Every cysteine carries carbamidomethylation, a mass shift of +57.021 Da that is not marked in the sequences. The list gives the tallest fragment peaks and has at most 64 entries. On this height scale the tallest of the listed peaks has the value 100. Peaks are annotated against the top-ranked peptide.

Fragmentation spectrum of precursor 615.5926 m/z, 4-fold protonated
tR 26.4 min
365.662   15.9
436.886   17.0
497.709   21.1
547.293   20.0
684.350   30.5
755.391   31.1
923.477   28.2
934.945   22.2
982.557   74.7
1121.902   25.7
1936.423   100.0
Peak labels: 684.35 b6; 755.39 b7; 923.48 b9; 982.56 y10
First choice: KEETPVAPAPVETKPAAPVVAETK
Posterior probability: 0.60
Alternatives: none close
Precursor neutral mass: 2458.341 Da

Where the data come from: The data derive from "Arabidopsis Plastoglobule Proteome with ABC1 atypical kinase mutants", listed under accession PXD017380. In terms of species, the sample is from Arabidopsis thaliana. Sample conditions: strain: Col-0; time: 2.5 weeks growth; medium: soil, 16 hour photoperiod. The peptides result from digestion with trypsin. Measurements were performed with Q Exactive as the instrument.